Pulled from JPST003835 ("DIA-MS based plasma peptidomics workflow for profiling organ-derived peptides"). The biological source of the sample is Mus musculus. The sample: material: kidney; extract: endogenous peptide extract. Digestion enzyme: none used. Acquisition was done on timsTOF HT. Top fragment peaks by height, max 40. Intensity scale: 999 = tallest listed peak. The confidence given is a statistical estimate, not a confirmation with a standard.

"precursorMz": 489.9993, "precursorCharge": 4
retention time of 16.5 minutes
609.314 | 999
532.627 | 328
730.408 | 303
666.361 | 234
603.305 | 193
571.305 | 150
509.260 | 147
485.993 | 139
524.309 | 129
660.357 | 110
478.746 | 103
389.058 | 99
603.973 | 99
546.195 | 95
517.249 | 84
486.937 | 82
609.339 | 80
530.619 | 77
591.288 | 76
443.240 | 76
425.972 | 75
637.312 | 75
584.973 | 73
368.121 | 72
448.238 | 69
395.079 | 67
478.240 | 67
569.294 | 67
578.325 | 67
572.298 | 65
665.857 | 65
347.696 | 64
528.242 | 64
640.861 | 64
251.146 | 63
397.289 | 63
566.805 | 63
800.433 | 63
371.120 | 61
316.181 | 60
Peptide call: MDDHKLSLDELHRKYG (highly likely)
PTMs: none | Calculated monoisotopic mass: 1955.9523 Da | Precursor error: +8.0 ppm | Intensity explained: 38% | Bond coverage: 7 of 15 | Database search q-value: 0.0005 | Source protein: Sodium/potassium-transporting ATPase subunit alpha-1 (Atp1a1, Q8VDN2) | Location: 41-56 | Organism: Mus musculus
Ion assignments: 609.314 -> y10++ | 532.627 -> y13+++ | 509.260 -> y8++ | 660.357 -> y5 | 486.937 -> y12+++ | 368.121 -> internal DDH | 665.857 -> y11++ | 528.242 -> b9++